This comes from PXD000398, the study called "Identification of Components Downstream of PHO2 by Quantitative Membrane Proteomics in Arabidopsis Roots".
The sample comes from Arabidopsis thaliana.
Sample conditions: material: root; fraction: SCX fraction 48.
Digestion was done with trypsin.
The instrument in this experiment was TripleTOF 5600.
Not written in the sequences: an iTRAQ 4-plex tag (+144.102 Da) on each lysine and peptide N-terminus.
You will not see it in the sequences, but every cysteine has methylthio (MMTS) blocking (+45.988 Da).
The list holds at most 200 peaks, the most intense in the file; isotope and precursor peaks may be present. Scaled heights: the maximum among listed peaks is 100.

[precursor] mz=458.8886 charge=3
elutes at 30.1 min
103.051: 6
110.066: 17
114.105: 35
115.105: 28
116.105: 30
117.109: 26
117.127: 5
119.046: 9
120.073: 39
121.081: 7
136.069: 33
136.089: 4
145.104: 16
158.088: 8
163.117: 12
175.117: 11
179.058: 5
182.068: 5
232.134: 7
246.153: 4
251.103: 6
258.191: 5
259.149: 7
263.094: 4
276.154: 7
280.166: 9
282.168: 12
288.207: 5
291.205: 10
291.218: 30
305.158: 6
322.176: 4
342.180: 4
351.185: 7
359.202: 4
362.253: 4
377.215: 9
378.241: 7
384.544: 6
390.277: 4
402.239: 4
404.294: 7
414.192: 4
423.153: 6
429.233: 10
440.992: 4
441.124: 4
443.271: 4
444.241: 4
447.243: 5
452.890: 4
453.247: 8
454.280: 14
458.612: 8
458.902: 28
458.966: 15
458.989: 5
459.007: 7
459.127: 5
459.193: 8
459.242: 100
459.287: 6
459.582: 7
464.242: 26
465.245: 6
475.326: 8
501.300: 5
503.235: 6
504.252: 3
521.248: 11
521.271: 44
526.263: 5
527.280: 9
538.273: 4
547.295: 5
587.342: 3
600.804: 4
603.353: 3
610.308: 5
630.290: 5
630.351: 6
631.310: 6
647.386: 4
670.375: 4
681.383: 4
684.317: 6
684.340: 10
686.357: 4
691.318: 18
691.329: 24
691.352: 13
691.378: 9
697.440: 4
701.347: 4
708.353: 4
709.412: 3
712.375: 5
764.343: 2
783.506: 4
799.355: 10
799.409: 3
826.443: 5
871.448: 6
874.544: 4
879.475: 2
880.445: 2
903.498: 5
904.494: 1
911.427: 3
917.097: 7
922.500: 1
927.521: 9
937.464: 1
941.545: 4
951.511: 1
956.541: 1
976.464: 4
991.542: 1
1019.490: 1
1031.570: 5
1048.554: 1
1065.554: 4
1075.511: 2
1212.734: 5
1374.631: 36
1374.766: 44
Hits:
1. HFFDYGSTTR 99%
Mods: only the fixed ones | Theoretical neutral mass: 1373.6486 Da | Precursor error: -3.4 ppm | Backbone bonds with an ion: 8 of 9 | Measured neutral mass: 1373.644 Da
Assignments:
521.271 y5
114.105 reporter
116.105 reporter
115.105 reporter
117.109 reporter
464.242 y4
691.329 b4
282.168 b1
175.117 y1
429.233 b2
684.340 y6
799.355 y7
377.215 y3
465.245 y4 isotope
452.890 prec-H2O(3+)
359.202 y3-H2O
911.427 b6